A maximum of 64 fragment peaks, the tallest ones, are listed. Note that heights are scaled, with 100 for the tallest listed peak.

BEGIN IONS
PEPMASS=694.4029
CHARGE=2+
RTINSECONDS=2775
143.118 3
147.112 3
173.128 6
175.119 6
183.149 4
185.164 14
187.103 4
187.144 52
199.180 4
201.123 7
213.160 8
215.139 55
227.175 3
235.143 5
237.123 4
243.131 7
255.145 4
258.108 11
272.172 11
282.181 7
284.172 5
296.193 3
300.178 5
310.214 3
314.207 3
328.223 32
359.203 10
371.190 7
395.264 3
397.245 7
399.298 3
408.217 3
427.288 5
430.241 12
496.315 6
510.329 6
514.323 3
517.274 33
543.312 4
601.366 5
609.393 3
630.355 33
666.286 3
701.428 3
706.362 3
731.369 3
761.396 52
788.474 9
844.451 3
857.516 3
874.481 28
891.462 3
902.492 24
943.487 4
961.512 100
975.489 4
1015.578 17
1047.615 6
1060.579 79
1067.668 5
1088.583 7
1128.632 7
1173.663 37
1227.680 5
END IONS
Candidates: {"TLIVSLMLSASPR": "99%"}
Monoisotopic mass: 1386.7905 Da
Mass error: +0.6 ppm
Bonds covered: 11 of 12
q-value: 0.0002
Measured neutral mass: 1386.791 Da
Order not shown by the fragments: T1-L2
Fragment annotation:
| m/z | ion |
|---|---|
| 173.128 | internal SL-28 |
| 175.119 | y1 |
| 185.164 | internal IV-28 |
| 187.144 | a2 |
| 199.180 | internal LI-28 |
| 201.123 | internal SL |
| 213.160 | internal IV |
| 215.139 | b2 |
| 227.175 | internal LI |
| 255.145 | y2-17 |
| 272.172 | y2 |
| 310.214 | b3-18 |
| 328.223 | b3 |
| 359.203 | y3 |
| 399.298 | a4 |
| 427.288 | b4 |
| 430.241 | y4 |
| 496.315 | b5-18 |
| 514.323 | b5 |
| 517.274 | y5 |
| 609.393 | b6-18 |
| 630.355 | y6 |
| 761.396 | y7 |
| 874.481 | y8 |
| 961.512 | y9 |
| 1060.579 | y10 |
| 1173.663 | y11 |

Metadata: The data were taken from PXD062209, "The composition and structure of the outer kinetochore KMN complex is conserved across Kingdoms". The sample analysed here came from Arabidopsis thaliana. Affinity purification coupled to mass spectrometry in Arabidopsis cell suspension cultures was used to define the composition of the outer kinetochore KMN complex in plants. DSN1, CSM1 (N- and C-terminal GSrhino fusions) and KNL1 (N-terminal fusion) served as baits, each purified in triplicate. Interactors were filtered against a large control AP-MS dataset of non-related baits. The sample: material: cell suspension culture; extract: GSrhino affinity purification, on-bead digest. Proteins were subjected to digestion with trypsin. The peptides were measured on Q Exactive.